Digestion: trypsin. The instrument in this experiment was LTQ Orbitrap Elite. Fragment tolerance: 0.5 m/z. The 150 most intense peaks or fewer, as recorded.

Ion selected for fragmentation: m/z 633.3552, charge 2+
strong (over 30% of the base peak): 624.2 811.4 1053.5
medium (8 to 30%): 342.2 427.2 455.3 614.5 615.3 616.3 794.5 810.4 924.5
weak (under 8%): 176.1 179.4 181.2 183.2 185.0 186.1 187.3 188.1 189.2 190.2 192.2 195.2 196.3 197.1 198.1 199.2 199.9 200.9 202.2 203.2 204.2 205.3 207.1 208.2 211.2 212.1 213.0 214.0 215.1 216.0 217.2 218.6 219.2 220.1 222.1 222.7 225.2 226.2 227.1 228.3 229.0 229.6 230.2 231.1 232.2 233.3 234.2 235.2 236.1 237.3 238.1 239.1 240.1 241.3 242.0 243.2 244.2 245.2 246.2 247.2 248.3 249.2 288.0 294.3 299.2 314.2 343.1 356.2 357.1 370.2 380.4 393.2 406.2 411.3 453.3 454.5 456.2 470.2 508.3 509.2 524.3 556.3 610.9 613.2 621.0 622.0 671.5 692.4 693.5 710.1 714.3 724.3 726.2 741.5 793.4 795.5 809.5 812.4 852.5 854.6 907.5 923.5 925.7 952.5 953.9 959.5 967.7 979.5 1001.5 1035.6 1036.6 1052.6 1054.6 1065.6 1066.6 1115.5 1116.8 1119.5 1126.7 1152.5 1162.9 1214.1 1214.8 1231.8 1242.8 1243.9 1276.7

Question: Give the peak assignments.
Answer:
811.4 y7
624.2 prec-18^2
1053.5 y9
342.2 b3
455.3 b4
924.5 y8
427.2 a4
794.5 y7-17
213.0 b2
812.4 y7 13C
793.4 y7-18
406.2 y7^2
1054.6 y9 13C
453.3 y4
524.3 a5
714.3 y6
907.5 y8-17
456.2 b4 13C
671.5 a6
925.7 y8 13C

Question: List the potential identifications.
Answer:
1. IVEIPFNSTNK[Label:2H(4)], high, 99%

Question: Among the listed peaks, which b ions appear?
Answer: b2, b3 and b4.